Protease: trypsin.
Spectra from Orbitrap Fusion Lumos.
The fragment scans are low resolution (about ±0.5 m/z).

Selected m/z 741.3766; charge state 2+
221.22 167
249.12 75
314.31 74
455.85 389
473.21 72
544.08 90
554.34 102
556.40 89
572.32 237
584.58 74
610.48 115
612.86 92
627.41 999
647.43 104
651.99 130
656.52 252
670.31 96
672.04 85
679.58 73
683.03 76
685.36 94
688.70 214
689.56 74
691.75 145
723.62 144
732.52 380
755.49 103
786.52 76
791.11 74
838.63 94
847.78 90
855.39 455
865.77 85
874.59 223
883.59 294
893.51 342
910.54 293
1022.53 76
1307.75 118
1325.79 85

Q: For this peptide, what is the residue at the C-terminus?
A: Arginine, R.

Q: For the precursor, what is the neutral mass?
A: The calculation (m/z − 1.00728) × 2 returns 1480.739 Da.

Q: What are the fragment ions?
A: y5 (556.40), y6 (627.41), y9 (910.54), y9²⁺ (455.85), y12²⁺ (584.58), y13²⁺ (612.86), y14²⁺ (656.52), y15²⁺ (691.75), b7 (572.32), b10 (855.39), b15 (1307.75), y2-NH3 (314.31), y6-NH3 (610.48), y9-NH3 (893.51), y10-NH3 (1022.53), y14-H2O²⁺ (647.43), y15-H2O²⁺ (683.03), b7-H2O (554.34), p-H2O²⁺ (732.52)

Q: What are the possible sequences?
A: VASGGAEPADAPAGRR
Confidence: high

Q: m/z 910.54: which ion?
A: m/z 910.54 = y9; the last 9 residues (PADAPAGRR), charge 1+.

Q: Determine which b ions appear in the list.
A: b7, b10 and b15.

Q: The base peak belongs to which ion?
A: m/z: 627.41 | Ion: y6 | Description: the last 6 residues (APAGRR), charge 1+